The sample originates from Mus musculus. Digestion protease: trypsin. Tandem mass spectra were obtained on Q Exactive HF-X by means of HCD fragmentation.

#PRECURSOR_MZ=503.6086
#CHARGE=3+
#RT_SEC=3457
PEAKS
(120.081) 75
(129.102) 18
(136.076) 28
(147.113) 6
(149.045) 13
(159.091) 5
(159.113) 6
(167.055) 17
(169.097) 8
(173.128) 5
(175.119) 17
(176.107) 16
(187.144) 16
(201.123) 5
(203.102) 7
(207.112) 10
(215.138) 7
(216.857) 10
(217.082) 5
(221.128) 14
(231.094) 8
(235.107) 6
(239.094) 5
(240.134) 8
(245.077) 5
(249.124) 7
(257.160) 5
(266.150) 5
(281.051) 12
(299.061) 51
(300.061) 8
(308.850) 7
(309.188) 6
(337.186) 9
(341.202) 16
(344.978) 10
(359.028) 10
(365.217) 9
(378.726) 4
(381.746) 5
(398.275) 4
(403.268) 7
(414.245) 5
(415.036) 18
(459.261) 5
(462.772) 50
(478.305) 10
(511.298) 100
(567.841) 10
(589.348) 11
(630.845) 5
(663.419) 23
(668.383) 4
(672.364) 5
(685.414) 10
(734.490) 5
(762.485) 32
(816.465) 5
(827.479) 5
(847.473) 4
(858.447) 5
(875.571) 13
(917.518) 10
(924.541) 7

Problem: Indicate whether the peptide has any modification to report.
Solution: No modifications to list.

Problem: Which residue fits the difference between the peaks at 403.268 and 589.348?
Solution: Spacing 186.080 -> tryptophan (W), residue mass 186.079.

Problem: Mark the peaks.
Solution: 120.081 is immonium F | 129.102 is y1-H2O | 147.113 is y1 | 159.091 is immonium W | 221.128 is a2 | 249.124 is b2 | 257.160 is y2-H2O | 403.268 is y3 | 459.261 is y7^2 | 589.348 is y4 | 630.845 is y10^2 | 672.364 is y11-H2O^2 | 685.414 is y5-NH3 | 816.465 is y6 | 917.518 is y7

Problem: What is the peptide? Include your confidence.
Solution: FTETLTNIWKQK [almost certain, 99%]
Probable co-eluting peptide: LGKVPPAVIIPPAAPLSGRR, charge 4, m/z 503.07; its peaks: 175.119 is y1 | 398.275 is b4 | 663.419 is b7 | 762.485 is b8 | 827.479 is y8 | 875.571 is b9 | 924.541 is y9